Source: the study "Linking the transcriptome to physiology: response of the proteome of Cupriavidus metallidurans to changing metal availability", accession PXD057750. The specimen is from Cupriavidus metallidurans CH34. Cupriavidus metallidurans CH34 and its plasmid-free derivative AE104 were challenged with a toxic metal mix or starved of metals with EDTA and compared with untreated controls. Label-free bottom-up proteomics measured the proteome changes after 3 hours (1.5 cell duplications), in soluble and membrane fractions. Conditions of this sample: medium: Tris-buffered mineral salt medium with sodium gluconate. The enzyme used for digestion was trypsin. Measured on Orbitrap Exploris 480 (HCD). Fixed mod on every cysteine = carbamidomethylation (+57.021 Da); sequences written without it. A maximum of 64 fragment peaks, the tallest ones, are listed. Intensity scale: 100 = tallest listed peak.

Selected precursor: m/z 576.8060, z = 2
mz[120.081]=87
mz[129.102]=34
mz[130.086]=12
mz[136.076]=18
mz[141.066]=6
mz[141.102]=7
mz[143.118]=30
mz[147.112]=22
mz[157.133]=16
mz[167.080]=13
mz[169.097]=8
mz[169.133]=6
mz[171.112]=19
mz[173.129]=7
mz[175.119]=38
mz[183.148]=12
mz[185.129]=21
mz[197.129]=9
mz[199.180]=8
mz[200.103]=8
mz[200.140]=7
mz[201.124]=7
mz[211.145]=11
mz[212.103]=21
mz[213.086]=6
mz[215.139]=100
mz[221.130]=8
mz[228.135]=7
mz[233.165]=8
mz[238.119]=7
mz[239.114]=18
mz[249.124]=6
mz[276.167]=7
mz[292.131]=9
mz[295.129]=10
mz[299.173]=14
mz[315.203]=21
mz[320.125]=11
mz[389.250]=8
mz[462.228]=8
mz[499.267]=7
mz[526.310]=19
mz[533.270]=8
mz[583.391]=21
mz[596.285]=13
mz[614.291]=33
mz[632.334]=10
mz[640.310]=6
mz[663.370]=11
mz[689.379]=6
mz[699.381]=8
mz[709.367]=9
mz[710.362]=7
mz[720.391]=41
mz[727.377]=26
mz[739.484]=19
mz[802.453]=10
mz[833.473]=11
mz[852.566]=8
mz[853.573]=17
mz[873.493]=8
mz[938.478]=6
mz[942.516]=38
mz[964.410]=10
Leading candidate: HTFIDIPNPV [99%]
PTMs: none; Formula: C54H81N13O15; Calculated monoisotopic mass: 1151.5975 Da; Error: -0.1 ppm; Explained intensity: 31%; Bond coverage: 5 of 9; Neutral mass: 1151.597 Da
Matched peaks:
F immonium: 120.081
y2-H2O: 197.129
y2: 215.139
b2: 239.114
b4: 499.267
b5-H2O: 596.285
b5: 614.291
a6: 699.381
b6-H2O: 709.367
b6: 727.377
b8: 938.478
Likely interfering peptide: AVQLGVPLVVR/2 at m/z 575.87, with b2 171.112, y1 175.119, b3 299.173, y5 583.391, y7 739.484, y8 852.566